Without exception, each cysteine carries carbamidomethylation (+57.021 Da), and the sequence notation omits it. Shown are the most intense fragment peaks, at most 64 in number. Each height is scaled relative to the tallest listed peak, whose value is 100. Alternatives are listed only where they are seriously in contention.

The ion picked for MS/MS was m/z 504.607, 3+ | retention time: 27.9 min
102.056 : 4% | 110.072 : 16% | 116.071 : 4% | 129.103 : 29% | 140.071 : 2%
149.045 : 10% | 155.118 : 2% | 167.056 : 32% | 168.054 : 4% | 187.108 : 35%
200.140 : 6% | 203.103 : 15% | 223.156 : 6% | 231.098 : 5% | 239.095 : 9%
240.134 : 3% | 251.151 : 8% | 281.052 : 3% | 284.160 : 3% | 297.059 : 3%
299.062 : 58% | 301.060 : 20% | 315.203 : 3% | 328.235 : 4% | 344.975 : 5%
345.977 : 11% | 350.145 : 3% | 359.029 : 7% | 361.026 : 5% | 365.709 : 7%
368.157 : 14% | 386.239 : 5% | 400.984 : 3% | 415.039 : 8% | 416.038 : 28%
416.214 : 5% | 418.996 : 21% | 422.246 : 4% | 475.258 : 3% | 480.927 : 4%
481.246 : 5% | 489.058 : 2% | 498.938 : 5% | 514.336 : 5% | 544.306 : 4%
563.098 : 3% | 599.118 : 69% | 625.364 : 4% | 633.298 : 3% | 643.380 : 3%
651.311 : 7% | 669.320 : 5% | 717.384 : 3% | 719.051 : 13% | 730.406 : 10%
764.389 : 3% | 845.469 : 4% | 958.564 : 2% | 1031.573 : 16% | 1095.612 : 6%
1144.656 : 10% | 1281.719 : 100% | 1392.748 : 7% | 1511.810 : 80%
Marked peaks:
m/z 187.108: y2 +PA
m/z 315.203: y3 +K
m/z 386.239: y4 +A
m/z 514.336: y5 +K
m/z 643.380: y6 +E
m/z 730.406: y7 +S
m/z 365.709: y7++
m/z 1031.573: y10 +STL
m/z 1144.656: y11 +L
m/z 1281.719: y12 +H
m/z 231.098: b2 +TE
m/z 368.157: b3 +H
m/z 481.246: b4 +L
m/z 669.320: b6 +ST
m/z 625.364: y6-H2O
m/z 1392.748: y13-H2O
m/z 350.145: b3-H2O
m/z 651.311: b6-H2O
m/z 764.389: b7-H2O
m/z 203.103: a2
m/z 1511.810: precursor
m/z 328.235: KAK internal
m/z 416.214: SEKA internal
m/z 102.056: imm E
m/z 110.072: imm H
Best candidate: TEHLSTLSEKAKPA - secure
Modified residues: none; Matched intensity: 47%; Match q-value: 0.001; From protein: Apolipoprotein A-I (APOA1, P02647); Position in protein: 221-234; Organism: Homo sapiens

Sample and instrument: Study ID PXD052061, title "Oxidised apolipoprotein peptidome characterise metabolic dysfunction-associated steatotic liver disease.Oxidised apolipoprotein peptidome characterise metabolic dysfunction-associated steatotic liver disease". Source organism: Homo sapiens. Recorded for this sample: material: serum. Note that the peptides were measured with no protease digestion. Instrument for these spectra: Q Exactive.